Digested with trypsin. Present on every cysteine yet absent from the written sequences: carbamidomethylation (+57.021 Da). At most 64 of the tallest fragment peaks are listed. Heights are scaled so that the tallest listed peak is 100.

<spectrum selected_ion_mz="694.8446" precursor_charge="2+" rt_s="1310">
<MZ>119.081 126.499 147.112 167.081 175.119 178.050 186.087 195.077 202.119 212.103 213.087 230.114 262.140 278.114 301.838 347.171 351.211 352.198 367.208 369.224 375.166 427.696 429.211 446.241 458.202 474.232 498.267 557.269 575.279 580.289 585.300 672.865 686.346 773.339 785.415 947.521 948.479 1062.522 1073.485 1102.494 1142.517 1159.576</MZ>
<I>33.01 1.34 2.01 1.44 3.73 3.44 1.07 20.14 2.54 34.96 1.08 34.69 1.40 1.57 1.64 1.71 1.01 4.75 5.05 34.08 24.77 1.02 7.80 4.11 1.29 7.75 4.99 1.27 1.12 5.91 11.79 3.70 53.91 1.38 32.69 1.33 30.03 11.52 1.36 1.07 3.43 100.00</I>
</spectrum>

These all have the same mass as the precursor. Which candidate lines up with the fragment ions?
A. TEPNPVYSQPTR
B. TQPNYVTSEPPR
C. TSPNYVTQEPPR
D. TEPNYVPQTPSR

B - TQPNYVTSEPPR. b and y ions matched: 1 for A, 11 for B, 3 for C and 1 for D.

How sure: 99%
Ion assignments: [(1159.576, "y10"), (686.346, "y6"), (212.103, "b2-H2O"), (230.114, "b2"), (369.224, "y3"), (785.415, "y7"), (948.479, "y8"), (375.166, "PNY internal"), (585.300, "y5"), (1062.522, "y9"), (474.232, "PNYV internal"), (580.289, "y10^2"), (498.267, "y4"), (352.198, "y3-NH3"), (175.119, "y1"), (202.119, "a2"), (278.114, "NY internal"), (575.279, "PNYVT internal"), (213.087, "b2-NH3"), (351.211, "y3-H2O")]